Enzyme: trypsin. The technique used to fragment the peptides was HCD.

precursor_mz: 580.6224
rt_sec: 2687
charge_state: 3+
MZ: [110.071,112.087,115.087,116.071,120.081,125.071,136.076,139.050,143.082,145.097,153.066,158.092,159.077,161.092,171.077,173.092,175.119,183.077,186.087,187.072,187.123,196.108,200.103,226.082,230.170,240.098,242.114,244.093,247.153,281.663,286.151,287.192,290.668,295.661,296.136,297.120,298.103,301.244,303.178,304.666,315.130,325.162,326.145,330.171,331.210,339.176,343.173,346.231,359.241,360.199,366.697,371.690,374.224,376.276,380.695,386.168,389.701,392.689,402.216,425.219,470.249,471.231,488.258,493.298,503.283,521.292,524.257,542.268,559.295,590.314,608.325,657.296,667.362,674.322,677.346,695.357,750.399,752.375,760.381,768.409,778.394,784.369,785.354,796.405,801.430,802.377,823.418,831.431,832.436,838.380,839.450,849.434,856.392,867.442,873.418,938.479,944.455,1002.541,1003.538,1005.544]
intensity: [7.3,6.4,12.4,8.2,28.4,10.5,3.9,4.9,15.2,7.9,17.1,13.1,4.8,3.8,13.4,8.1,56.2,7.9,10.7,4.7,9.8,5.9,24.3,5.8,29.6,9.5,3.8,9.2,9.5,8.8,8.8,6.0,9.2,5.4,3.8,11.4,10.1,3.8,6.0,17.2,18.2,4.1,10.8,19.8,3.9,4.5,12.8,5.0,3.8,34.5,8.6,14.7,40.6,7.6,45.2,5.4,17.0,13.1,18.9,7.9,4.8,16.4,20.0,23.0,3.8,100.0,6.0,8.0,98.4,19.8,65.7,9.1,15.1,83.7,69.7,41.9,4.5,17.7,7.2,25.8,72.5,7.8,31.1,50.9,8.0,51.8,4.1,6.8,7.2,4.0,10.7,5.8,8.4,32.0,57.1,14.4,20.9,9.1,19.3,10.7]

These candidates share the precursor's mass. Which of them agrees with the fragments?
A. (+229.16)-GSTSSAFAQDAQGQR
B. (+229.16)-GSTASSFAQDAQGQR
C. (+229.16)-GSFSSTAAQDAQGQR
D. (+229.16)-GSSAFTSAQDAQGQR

C, sequence (+229.16)-GSFSSTAAQDAQGQR.

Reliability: firm, 99%
Explained peaks: 175.119 y_1; 303.178 y_2; 360.199 y_3; 488.258 y_4; 559.295 y_5; 674.322 y_6; 802.377 y_7; 873.418 y_8; 944.455 y_9; 287.192 b_1; 374.224 b_2; 521.292 b_3; 608.325 b_4; 695.357 b_5; 796.405 b_6; 867.442 b_7; 938.479 b_8; 158.092 y_1-NH3; 286.151 y_2-NH3; 343.173 y_3-NH3; 470.249 y_4-H2O; 471.231 y_4-NH3; 542.268 y_5-NH3; 657.296 y_6-NH3; 784.369 y_7-H2O; 785.354 y_7-NH3; 392.689 y_7-H2O++; 856.392 y_8-NH3; 503.283 b_3-H2O; 590.314 b_4-H2O; 677.346 b_5-H2O; 778.394 b_6-H2O; 849.434 b_7-H2O; 346.231 a_2; 493.298 a_3; 667.362 a_5; 768.409 a_6; 839.450 a_7; 115.087 int. AA-CO; 143.082 int. AA; 145.097 int. TA-CO; 159.077 int. DA-CO; 173.092 int. TA; 186.087 int. QG; 187.072 int. DA; 200.103 int. AQ; 244.093 int. QD; 315.130 int. AQD; 386.168 int. AAQD; 112.087 imm R-NH3; 120.081 imm F; 230.170 cleaved tag